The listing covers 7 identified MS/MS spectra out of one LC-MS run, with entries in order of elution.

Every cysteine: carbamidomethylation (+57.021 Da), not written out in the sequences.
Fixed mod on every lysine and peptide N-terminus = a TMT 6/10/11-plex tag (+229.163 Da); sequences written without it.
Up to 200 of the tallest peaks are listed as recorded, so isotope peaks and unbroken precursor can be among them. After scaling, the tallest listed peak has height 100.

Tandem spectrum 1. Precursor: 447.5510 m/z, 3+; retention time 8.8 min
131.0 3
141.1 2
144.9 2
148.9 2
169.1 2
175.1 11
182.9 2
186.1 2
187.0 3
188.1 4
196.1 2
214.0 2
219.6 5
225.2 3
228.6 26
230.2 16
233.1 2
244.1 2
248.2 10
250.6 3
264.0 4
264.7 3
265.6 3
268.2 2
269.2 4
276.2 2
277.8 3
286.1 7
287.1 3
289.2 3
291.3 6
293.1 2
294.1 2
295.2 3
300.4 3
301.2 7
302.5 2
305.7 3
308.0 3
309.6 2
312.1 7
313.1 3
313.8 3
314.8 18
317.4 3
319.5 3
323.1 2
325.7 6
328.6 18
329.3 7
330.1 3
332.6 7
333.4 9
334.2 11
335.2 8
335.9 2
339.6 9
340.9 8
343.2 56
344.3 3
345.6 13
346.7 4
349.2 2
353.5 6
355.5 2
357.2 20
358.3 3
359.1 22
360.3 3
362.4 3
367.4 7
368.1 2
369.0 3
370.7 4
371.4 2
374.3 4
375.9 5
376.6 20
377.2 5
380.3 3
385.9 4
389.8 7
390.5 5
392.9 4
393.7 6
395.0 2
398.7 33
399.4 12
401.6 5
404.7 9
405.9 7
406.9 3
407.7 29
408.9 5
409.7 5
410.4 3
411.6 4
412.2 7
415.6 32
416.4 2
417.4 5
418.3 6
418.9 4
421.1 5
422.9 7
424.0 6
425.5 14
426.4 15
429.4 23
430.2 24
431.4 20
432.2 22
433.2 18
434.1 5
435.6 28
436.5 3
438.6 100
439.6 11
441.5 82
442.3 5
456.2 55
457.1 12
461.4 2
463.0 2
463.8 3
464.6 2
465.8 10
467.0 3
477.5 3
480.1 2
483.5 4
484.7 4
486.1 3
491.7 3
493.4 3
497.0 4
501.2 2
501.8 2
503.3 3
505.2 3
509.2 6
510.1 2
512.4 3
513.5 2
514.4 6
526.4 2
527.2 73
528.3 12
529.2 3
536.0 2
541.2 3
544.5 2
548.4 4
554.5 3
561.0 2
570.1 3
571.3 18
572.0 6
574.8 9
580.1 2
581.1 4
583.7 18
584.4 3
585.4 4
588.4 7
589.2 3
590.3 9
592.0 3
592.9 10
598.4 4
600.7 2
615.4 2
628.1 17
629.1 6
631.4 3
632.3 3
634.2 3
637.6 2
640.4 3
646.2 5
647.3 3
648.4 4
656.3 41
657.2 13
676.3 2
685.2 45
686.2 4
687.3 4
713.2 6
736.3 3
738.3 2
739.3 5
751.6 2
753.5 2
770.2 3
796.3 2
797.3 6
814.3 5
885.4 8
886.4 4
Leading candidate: EPAEGGDGSHR
P(correct): 99%
Formula: C51[13C]4H86N17[15N]O21
From protein: Synaptic vesicle membrane protein VAT-1 homolog-like (Vat1l, Q80TB8)
Taxon: Mus musculus
Order taken from the database: P2-A3, D7-S9
Ions assigned: 175.1 -> y1, 228.6 -> y4 2+ or b2 2+, 312.1 -> y2, 314.8 -> y6 2+, 343.2 -> y7 2+, 357.2 -> b5 2+, 359.1 -> b1, 360.3 -> b1 iso1, 376.6 -> b6-H2O 2+, 398.7 -> y8-H2O 2+, 407.7 -> y8 2+, 441.5 -> prec-H2O 3+, 456.2 -> y4 or b2, 527.2 -> b3, 528.3 -> b3 iso1, 571.3 -> y5, 574.8 -> b10-H2O 2+, 583.7 -> b10 2+, 628.1 -> y6, 629.1 -> y6 iso1, 656.3 -> b4, 657.2 -> b4 iso1, 685.2 -> y7, 686.2 -> y7 iso1, 814.3 -> y8, 885.4 -> y9 or b7

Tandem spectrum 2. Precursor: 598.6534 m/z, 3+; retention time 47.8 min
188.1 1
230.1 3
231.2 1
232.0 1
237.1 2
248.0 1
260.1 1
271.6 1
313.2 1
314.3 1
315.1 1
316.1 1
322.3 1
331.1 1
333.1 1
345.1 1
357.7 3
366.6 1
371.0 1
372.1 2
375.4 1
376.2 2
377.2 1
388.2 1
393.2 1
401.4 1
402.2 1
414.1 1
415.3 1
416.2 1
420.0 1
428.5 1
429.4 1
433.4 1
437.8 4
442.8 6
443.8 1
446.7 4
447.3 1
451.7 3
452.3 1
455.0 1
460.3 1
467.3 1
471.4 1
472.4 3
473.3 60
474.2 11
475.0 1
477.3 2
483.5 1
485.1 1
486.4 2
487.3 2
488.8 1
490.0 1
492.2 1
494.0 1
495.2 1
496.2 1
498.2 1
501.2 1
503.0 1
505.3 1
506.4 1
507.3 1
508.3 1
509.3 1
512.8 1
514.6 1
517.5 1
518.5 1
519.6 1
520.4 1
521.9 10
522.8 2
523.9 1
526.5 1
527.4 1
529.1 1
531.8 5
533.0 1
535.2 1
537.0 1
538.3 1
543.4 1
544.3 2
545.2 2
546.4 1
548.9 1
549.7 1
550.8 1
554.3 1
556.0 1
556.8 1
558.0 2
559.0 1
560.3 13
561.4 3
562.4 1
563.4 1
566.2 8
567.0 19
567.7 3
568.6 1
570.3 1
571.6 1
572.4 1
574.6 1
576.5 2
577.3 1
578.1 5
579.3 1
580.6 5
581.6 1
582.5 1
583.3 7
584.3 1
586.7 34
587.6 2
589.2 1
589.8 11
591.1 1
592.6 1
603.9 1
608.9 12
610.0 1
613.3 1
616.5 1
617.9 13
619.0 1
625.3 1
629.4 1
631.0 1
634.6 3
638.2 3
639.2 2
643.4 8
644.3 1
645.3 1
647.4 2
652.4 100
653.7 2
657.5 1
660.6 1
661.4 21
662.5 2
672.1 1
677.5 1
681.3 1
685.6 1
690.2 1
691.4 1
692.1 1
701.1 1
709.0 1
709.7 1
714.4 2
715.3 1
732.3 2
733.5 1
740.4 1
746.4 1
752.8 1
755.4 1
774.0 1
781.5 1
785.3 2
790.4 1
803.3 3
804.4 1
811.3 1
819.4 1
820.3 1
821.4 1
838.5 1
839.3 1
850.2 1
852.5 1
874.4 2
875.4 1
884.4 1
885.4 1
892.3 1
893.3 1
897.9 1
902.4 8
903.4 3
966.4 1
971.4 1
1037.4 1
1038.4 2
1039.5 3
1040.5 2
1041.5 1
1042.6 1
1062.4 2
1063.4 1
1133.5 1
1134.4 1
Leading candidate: QADTGTVCATSPK
P(correct): 99%
Formula: C69[13C]8H130N18[15N]2O26S
From protein: Obscurin (Obscn, A2AAJ9)
Taxon: Mus musculus
Order taken from the database: Q1-T6
Ions assigned: 376.2 -> y1, 377.2 -> y1 iso1, 437.8 -> y6-H2O 2+, 442.8 -> b7-H2O 2+, 446.7 -> y6 2+, 451.7 -> b7 2+, 473.3 -> y2, 474.2 -> y2 iso1, 531.8 -> b8 2+, 560.3 -> y3, 561.4 -> y3 iso1, 608.9 -> b10-H2O 2+, 617.9 -> b10 2+, 643.4 -> y4-H2O, 644.3 -> y4-H2O iso1, 652.4 -> b11-H2O 2+, 661.4 -> y4, 662.5 -> y4 iso1, 803.3 -> b6, 804.4 -> b6 iso1, 902.4 -> b7, 903.4 -> b7 iso1

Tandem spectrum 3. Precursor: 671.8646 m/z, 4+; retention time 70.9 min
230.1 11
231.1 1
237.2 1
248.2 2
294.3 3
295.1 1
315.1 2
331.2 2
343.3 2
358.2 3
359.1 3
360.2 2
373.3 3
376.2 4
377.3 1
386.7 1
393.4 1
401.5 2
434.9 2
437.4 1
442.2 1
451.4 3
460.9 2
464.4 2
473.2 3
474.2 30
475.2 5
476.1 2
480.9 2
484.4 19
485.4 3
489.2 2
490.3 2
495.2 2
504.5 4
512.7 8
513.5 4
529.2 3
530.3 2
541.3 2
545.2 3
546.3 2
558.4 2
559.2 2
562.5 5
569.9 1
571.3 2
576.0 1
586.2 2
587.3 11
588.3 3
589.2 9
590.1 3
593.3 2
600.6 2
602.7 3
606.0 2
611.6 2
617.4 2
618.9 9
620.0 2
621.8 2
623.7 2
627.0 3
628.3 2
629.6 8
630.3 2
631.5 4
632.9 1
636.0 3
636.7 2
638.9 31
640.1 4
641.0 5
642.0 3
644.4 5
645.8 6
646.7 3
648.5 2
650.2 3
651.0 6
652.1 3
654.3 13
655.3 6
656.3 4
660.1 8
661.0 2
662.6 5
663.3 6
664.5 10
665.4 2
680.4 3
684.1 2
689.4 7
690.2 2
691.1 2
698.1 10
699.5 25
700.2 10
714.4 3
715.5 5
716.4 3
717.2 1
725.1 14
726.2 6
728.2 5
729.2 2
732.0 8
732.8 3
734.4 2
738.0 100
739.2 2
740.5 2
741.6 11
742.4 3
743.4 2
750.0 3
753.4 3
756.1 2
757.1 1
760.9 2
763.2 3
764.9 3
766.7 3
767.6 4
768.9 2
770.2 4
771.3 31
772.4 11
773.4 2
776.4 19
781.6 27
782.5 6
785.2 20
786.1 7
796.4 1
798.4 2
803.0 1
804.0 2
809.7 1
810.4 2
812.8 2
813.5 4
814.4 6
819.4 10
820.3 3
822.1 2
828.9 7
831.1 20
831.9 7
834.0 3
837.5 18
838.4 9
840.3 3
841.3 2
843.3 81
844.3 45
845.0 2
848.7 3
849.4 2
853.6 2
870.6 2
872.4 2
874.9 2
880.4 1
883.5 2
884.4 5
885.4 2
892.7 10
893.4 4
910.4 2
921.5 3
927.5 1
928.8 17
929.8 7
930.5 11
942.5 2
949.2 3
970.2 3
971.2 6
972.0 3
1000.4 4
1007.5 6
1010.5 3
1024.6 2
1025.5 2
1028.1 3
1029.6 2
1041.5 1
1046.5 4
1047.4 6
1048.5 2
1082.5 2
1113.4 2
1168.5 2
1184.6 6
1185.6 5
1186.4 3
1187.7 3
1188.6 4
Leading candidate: EDDRGVSQSSSALVPRPSPNK
P(correct): 99%
Formula: C107[13C]8H192N32[15N]2O39
From protein: Junctophilin-1 (Jph1, Q9ET80)
Taxon: Mus musculus
Order taken from the database: E1-D2, R4-V6, S7-S9, P15-R16, P17-S18, P19-N20
Ions assigned: 376.2 -> y1, 377.3 -> y1 iso1, 474.2 -> b2, 475.2 -> b2 iso1, 587.3 -> y3, 588.3 -> y3 iso1, 589.2 -> b3, 590.1 -> b3 iso1, 618.9 -> y9 2+, 638.9 -> b16 3+, 654.3 -> y10 2+, 698.1 -> y11 2+, 699.5 -> y18 3+, 700.2 -> b18 3+, 725.1 -> b12 2+, 738.0 -> y19 3+, 741.6 -> y12 2+, 771.3 -> y5, 772.4 -> y5 iso1, 781.6 -> b13 2+, 785.2 -> y13 2+ or b5-NH3, 831.1 -> b14 2+, 892.7 -> y15 2+, 1024.6 -> y7, 1025.5 -> y7 iso1

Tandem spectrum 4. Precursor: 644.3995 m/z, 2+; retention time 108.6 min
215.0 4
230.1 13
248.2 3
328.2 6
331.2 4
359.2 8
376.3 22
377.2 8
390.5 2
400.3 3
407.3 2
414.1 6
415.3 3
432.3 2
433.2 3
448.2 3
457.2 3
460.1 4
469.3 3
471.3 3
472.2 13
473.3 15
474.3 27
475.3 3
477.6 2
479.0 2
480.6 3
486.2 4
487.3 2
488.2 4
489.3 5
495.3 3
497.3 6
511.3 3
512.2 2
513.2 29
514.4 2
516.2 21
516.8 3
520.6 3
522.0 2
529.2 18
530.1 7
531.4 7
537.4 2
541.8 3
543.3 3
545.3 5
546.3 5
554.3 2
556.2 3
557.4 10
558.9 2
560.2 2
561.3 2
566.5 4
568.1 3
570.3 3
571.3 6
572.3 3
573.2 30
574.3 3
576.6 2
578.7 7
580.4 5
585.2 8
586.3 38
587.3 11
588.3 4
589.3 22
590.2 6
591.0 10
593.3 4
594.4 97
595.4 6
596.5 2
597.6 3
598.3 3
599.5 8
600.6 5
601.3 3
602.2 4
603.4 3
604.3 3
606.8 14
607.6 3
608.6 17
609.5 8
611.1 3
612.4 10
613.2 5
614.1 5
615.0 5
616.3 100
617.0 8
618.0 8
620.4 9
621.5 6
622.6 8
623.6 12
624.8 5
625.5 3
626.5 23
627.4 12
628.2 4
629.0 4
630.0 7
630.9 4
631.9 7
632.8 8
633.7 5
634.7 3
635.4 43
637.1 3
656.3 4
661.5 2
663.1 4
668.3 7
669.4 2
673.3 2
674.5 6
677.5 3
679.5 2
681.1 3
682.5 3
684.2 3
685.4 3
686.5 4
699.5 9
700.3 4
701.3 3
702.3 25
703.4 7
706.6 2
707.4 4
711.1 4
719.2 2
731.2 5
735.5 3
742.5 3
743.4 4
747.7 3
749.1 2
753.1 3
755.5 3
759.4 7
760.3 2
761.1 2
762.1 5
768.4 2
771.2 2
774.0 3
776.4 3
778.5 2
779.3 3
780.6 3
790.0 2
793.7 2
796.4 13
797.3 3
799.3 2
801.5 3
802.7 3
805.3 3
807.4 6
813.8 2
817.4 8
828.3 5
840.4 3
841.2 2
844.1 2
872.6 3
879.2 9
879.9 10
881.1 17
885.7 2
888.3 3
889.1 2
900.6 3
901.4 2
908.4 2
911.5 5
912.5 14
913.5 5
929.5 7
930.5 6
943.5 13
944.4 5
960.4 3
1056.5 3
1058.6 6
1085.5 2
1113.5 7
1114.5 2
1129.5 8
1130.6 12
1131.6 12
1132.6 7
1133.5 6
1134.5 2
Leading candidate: ETEIPLK
P(correct): 90%
Formula: C53[13C]8H104N10[15N]2O17
From protein: Cytochrome P450 3A13 (Cyp3a13, Q64464)
Taxon: Mus musculus
Order taken from the database: T2-E3, P5-L6
Ions assigned: 331.2 -> a1, 359.2 -> b1, 376.3 -> y1, 377.2 -> y1 iso1, 571.3 -> b3-H2O, 572.3 -> b3-H2O iso1, 586.3 -> y3, 587.3 -> y3 iso1, 589.3 -> b3, 590.2 -> b3 iso1, 635.4 -> prec-H2O 2+, 699.5 -> y4, 700.3 -> y4 iso1, 702.3 -> b4, 703.4 -> b4 iso1, 912.5 -> b6, 913.5 -> b6 iso1, 929.5 -> y6

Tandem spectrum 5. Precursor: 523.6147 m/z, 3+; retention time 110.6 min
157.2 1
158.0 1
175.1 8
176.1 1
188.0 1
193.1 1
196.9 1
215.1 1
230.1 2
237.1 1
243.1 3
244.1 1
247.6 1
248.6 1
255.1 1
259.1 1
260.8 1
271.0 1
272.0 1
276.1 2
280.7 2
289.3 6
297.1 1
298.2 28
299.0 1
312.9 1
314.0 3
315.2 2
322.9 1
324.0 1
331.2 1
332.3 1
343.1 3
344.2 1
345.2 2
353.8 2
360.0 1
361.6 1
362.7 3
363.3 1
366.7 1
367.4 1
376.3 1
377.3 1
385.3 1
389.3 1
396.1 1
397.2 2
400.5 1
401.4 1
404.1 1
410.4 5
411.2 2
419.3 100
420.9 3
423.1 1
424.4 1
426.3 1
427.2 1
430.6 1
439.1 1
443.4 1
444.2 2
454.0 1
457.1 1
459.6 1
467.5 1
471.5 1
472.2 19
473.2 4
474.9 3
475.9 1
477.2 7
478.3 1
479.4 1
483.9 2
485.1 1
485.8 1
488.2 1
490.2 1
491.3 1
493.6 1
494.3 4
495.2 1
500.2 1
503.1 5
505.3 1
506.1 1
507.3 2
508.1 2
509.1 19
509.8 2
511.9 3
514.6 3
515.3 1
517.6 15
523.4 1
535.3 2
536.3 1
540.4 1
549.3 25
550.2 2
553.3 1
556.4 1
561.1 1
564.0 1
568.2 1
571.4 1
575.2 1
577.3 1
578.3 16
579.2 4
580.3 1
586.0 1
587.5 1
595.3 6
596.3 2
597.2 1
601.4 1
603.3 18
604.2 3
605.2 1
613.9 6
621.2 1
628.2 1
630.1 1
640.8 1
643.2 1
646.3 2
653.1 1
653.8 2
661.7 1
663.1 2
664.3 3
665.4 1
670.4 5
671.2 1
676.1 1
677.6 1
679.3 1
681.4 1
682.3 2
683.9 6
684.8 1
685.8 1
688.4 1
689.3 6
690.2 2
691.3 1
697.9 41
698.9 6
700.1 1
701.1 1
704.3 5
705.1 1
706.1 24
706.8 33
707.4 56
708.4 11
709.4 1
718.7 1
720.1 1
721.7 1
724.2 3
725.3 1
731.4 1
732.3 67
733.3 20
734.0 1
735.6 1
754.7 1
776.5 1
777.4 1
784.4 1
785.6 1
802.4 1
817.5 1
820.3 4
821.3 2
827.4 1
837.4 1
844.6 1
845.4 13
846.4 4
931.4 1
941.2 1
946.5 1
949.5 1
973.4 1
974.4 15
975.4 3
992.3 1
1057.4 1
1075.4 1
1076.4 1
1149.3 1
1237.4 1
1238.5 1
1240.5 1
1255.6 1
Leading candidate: LEMEIETYRR
P(correct): 99%
Formula: C65[13C]4H114N17[15N]O21S
From protein: Keratin, type I cytoskeletal 12 (Krt12, Q64291)
Taxon: Mus musculus
Order taken from the database: Y8-R9
Ions assigned: 175.1 -> y1, 298.2 -> y4 2+, 343.1 -> b1, 362.7 -> y5 2+, 419.3 -> y6 2+, 472.2 -> b2, 473.2 -> b2 iso1, 477.2 -> y3-NH3, 478.3 -> y3-NH3 iso1, 483.9 -> y7 2+, 494.3 -> y3, 495.2 -> y3 iso1, 517.6 -> prec-H2O 3+, 549.3 -> y8 2+, 578.3 -> y4-NH3, 579.2 -> y4-NH3 iso1, 595.3 -> y4, 596.3 -> y4 iso1, 603.3 -> b3, 604.2 -> b3 iso1, 613.9 -> y9 2+, 697.9 -> b9 2+, 704.3 -> a4, 724.2 -> y5, 725.3 -> y5 iso1, 732.3 -> b4, 733.3 -> b4 iso1, 845.4 -> b5, 846.4 -> b5 iso1, 974.4 -> b6, 975.4 -> b6 iso1

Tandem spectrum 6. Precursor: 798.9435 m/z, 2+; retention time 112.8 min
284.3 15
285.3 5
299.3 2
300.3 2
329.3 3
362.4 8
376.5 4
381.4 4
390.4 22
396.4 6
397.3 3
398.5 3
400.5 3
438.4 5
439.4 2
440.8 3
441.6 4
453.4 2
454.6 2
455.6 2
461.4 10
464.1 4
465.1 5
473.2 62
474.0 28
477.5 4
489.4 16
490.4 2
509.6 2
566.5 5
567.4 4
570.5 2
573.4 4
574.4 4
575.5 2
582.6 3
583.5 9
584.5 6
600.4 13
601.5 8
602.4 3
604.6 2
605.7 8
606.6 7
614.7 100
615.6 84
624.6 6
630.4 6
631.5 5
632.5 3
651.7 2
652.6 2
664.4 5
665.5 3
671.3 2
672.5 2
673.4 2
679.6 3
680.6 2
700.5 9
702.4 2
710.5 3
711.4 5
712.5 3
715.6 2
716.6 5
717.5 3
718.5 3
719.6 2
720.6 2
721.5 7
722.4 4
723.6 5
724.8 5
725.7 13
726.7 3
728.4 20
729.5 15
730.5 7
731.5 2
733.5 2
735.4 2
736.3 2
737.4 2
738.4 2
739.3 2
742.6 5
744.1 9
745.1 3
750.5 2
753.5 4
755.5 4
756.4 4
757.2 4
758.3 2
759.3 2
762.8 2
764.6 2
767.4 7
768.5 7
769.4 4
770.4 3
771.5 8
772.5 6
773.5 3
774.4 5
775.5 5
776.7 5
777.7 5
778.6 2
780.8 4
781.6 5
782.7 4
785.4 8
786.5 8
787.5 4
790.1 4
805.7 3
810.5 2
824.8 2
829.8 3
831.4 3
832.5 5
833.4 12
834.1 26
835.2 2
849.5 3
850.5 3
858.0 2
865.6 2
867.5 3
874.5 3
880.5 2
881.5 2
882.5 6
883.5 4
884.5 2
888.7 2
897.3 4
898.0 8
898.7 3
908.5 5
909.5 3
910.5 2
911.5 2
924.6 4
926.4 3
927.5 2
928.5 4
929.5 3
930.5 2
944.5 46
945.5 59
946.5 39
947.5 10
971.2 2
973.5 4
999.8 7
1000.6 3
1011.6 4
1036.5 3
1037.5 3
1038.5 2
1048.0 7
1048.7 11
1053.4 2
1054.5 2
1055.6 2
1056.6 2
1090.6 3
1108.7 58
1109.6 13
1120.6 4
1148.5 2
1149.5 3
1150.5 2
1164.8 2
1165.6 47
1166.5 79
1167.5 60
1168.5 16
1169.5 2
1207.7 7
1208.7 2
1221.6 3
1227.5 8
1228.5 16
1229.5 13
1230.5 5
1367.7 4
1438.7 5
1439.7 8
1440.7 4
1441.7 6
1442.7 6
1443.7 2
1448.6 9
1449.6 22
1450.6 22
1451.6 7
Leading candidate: CVPSGGSVFTK
P(correct): 90%
Formula: C65[13C]8H119N15[15N]2O20S
From protein: Cilia- and flagella-associated protein 298 (Cfap298, Q8BL95)
Taxon: Mus musculus
Order taken from the database: G5-S7
Ions assigned: 362.4 -> a1, 376.5 -> y1, 390.4 -> b1, 461.4 -> a2, 477.5 -> y2, 489.4 -> b2, 490.4 -> b2 iso1, 624.6 -> y3, 723.6 -> y4, 874.5 -> b7, 924.6 -> y7, 973.5 -> b8, 1011.6 -> y8, 1108.7 -> y9, 1109.6 -> y9 iso1, 1120.6 -> b9

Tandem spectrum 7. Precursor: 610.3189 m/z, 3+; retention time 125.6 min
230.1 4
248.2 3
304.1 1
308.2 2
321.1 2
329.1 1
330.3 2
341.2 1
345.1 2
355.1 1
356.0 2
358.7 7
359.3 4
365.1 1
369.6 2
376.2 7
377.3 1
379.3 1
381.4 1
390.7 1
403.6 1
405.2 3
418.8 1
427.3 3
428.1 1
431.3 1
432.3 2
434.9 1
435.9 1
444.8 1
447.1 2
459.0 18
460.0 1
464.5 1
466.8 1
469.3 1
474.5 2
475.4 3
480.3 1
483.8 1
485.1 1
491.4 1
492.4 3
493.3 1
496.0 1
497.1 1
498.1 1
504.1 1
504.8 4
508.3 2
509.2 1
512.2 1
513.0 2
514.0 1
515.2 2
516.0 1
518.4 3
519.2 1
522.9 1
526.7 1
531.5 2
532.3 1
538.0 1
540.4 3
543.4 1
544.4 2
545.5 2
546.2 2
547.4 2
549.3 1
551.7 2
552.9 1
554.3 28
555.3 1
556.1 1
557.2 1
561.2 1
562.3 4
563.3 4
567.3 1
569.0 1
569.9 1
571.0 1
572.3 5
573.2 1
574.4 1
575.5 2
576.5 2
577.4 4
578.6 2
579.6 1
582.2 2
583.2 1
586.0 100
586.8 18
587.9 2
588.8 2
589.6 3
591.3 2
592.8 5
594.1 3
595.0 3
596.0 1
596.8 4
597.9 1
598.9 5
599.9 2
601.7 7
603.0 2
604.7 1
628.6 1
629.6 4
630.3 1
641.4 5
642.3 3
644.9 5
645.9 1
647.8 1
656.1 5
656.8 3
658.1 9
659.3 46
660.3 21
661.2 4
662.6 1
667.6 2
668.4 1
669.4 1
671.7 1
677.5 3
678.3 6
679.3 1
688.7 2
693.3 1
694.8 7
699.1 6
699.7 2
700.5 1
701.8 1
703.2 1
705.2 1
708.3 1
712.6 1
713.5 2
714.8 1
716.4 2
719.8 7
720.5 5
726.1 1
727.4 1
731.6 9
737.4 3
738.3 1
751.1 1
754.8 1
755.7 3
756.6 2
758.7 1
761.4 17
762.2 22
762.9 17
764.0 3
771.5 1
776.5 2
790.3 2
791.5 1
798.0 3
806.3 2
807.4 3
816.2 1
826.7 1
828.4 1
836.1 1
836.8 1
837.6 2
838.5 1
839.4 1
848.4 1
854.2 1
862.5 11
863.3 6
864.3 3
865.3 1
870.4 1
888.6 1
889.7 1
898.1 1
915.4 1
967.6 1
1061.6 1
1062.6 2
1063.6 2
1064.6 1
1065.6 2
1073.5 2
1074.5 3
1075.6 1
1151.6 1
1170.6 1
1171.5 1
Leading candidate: DNLSPPLGQCLTER
P(correct): 99%
Formula: C74[13C]4H130N21[15N]O26S
From protein: Prothrombin (F2, P19221)
Taxon: Mus musculus
Order taken from the database: D1-N2, P5-L7, T12-R14
Ions assigned: 405.2 -> y3, 432.3 -> y7 2+, 459.0 -> b2, 460.0 -> b2 iso1, 518.4 -> y4, 519.2 -> y4 iso1, 554.3 -> b3-H2O, 555.3 -> b3-H2O iso1, 572.3 -> b3, 573.2 -> b3 iso1, 586.0 -> y10 2+, 659.3 -> b4, 660.3 -> b4 iso1, 678.3 -> y5, 679.3 -> y5 iso1, 806.3 -> y6

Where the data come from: The sample is from Mus musculus. The enzyme used for digestion was trypsin. Recorded with CID fragmentation (instrument: Orbitrap Fusion Lumos). Fragment m/z values are accurate only to about 0.5.